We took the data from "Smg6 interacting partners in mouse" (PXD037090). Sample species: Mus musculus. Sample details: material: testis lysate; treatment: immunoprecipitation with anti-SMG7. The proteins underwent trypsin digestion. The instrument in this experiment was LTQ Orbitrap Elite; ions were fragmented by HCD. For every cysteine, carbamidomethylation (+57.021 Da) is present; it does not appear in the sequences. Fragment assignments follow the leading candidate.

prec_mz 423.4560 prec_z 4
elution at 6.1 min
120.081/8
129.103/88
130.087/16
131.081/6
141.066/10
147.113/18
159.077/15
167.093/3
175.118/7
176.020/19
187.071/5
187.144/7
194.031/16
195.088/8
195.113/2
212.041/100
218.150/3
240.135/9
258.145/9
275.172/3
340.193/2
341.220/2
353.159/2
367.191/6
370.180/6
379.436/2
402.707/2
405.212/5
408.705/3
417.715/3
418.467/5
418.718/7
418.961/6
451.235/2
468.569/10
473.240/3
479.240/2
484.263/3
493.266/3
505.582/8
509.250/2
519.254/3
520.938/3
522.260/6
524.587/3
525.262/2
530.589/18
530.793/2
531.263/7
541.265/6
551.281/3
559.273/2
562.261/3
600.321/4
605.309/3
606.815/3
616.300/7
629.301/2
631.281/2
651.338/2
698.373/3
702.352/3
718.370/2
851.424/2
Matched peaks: 120.081 (Imm-F); 129.103 (y1-H2O); 130.087 (y1-NH3); 131.081 (a2); 141.066 (b2-H2O); 147.113 (y1); 159.077 (b2); 258.145 (y2-NH3); 275.172 (y2); 340.193 (y5^2); 405.212 (y3-NH3); 468.569 (y12^3); 530.589 (y14^3); 541.265 (y9^2); 551.281 (y4); 562.261 (b11-NH3^2); 605.309 (y10^2); 702.352 (y12^2); 851.424 (y7)
Candidates, best first:
  TGEGHKTEGDKEFQK (very high)
PTMs: none | Chemical formula: C71H111N21O27 | Share of listed intensity explained: 43% | Bonds covered: 10 of 14 | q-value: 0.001 | Order not fixed by the main ion series: G4-H5, T7-E8, G9-D10, E12-F13